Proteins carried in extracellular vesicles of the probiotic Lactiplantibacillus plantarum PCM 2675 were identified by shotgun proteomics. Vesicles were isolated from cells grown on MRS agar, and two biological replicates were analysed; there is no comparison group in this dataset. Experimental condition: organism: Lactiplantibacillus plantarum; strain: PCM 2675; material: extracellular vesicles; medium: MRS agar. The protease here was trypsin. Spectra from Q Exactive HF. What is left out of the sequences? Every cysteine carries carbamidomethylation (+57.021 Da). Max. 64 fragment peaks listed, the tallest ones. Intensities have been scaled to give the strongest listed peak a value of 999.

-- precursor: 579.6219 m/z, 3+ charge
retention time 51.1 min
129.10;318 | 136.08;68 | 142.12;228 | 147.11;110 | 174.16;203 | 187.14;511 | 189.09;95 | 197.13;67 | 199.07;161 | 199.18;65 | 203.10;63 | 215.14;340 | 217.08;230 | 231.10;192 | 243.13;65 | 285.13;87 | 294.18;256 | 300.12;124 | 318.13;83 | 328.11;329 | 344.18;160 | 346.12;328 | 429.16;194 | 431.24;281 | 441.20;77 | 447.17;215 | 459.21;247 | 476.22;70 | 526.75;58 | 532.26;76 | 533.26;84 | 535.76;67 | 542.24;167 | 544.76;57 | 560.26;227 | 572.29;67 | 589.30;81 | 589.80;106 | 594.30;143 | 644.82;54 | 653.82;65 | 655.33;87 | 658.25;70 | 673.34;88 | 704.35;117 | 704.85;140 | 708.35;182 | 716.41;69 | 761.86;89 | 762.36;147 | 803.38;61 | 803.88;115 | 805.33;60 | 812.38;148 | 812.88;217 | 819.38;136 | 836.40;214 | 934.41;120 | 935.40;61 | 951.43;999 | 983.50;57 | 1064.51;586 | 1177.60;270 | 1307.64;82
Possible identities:
- ITDTELIDQNYHFK, probability 99%
Explained intensity: 86%
Bond coverage: 13 of 13
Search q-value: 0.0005
Measured neutral mass: 1735.844 Da
Order not shown by the fragments: none
Identified fragments: 129.10 y1-H2O; 136.08 immonium Y; 147.11 y1; 187.14 a2; 189.09 TD-CO internal; 197.13 b2-H2O; 199.07 TD-H2O internal; 203.10 TE-CO internal; 215.14 b2; 217.08 TD internal; 231.10 TE internal; 243.13 EL internal; 285.13 HF internal; 294.18 y2; 300.12 TDT-H2O internal; 318.13 TDT internal; 328.11 DTE-H2O internal; 344.18 TEL internal; 346.12 DTE internal; 431.24 y3; 447.17 TDTE internal; 459.21 DTEL internal; 476.22 y7^2; 532.26 a5; 542.24 b5-H2O; 560.26 b5; 589.30 y9^2; 589.80 y9^2+i; 594.30 y4; 644.82 y10-H2O^2; 653.82 y10^2; 655.33 b6-H2O; 673.34 b6; 704.35 y11^2; 704.85 y11^2+i; 708.35 y5; 761.86 y12^2; 762.36 y12^2+i; 803.38 y13-H2O^2; 803.88 y13-H2O^2+i; 812.38 y13^2; 812.88 y13^2+i; 819.38 y6-NH3; 836.40 y6; 934.41 y7-NH3; 951.43 y7; 1064.51 y8; 1177.60 y9